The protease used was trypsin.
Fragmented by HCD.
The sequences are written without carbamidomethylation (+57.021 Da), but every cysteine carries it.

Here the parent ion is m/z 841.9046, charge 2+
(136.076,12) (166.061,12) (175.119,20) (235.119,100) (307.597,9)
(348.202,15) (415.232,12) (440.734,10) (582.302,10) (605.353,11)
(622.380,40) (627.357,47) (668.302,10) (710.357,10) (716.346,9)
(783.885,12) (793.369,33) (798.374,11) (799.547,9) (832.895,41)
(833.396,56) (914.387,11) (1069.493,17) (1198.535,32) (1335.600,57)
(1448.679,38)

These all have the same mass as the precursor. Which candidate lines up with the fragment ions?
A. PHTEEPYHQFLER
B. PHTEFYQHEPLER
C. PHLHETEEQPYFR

Result: C, PHLHETEEQPYFR.

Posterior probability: 90%
Fragment annotation: y1 175.119; y4 582.302; y5 710.357; y8 1069.493; y10 1335.600; y10^2 668.302; y11 1448.679; y12^2 793.369; b2 235.119; b3 348.202; b10 1198.535; precursor-18^2 832.895; precursor-17^2 833.396; imm(Y) 136.076